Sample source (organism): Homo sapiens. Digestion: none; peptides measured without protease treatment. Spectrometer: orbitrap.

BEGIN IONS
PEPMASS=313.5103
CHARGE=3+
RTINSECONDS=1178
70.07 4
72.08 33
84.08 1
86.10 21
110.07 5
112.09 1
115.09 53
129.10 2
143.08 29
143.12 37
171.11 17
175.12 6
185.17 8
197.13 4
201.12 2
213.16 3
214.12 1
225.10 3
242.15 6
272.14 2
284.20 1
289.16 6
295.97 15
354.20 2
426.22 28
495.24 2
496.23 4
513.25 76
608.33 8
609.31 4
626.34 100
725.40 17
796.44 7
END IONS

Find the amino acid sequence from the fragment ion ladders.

Taking the precursor at m/z 313.5103 with its charge of 3+, we get a neutral mass of 937.509 Da.

Here is the y series, read from the C-terminus and starting from water plus a proton (19.018):
y1 175.12: +156.10 = R
y2 289.16: +114.04 = N
y3 426.22: +137.06 = H
y4 513.25: +87.03 = S
y5 626.34: +113.09 = L/I
y6 725.40: +99.06 = V
y7 796.44: +71.04 = A
Delta mass, final y ion to intact peptide (MH+): 142.08 = maybe A + A

The b-ion series, read from the N-terminus, with a start of 1.007 (one proton):
b2 143.08: +142.07 = maybe A + A
b3 214.12: +71.04 = A

Putting the steps together: [gap 142.07]AVLSHNR. This is not a full sequence. I and L are not distinguished.

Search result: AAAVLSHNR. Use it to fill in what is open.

142.07: AA, 142.074 by calculation
The whole peptide comes to 937.509 Da, against 937.509 measured.

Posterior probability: 99%
Marked peaks:
175.12  y1
289.16  y2
426.22  y3
513.25  y4
626.34  y5
725.40  y6
796.44  y7
143.08  b2
214.12  b3
272.14  y2-NH3
495.24  y4-H2O
496.23  y4-NH3
608.33  y5-H2O
609.31  y5-NH3
354.20  y6-H2O++
115.09  a2
143.12  internal-AV-CO
171.11  internal-AV
185.17  internal-VL-CO
201.12  internal-LS
213.16  internal-VL
225.10  internal-SH
242.15  internal-AAV
284.20  internal-AVL
72.08  imm V
86.10  imm L/I
110.07  imm H
112.09  imm R-NH3